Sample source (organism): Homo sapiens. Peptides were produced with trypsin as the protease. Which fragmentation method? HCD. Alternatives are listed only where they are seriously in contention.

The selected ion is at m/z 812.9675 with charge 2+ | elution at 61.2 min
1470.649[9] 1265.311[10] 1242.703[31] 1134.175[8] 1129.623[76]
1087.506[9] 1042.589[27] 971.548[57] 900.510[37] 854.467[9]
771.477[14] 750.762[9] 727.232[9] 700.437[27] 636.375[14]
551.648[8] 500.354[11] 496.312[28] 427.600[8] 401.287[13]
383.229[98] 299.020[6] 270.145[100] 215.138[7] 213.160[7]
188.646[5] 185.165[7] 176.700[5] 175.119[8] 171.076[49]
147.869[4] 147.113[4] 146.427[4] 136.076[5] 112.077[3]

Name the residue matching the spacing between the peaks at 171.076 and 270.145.
The step is 99.069; valine (V) has residue mass 99.068 and matches it.

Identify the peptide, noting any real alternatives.
(+42.01)-QVLLSAAEAAEVILR, very high

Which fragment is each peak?
171.076 b1; 175.119 y1; 185.165 internal VL-CO; 213.160 internal VL; 270.145 b2; 383.229 b3; 401.287 y3; 496.312 b4; 500.354 y4; 636.375 b6-H2O; 700.437 y6; 771.477 y7; 854.467 b8; 900.510 y8; 971.548 y9; 1042.589 y10; 1129.623 y11; 1242.703 y12